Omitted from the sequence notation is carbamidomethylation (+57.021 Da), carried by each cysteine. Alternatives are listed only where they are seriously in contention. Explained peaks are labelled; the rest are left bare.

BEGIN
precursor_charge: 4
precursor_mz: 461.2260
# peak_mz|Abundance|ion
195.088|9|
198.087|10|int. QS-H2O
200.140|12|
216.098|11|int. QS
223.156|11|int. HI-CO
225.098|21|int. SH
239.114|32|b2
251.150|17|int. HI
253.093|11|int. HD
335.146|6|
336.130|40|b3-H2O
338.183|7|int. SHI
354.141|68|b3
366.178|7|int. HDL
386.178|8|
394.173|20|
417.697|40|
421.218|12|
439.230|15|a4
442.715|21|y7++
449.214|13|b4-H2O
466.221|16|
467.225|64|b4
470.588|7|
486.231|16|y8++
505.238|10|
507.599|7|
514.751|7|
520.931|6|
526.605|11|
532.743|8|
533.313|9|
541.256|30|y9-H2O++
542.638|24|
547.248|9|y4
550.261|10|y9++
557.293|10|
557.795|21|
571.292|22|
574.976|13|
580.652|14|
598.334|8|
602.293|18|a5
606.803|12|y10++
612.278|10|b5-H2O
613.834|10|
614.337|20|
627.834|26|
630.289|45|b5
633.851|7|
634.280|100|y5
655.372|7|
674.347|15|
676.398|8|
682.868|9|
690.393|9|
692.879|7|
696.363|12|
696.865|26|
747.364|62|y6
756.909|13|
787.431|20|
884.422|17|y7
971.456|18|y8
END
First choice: THDLYIQSHISENRE (0.99)
PTMs: none
Theoretical neutral mass: 1840.8704 Da
Error: +2.4 ppm
Matched intensity: 59%
Bonds covered: 10 of 14
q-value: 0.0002
Protein match: Guanine deaminase (Gda, Q9R111)
Position in protein: 232-246
Order not shown by the fragments: T1-H2, E12-E15

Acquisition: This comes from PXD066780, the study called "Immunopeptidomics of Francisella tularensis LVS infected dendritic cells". Digestion protocol: none (no protease). Run on Q Exactive.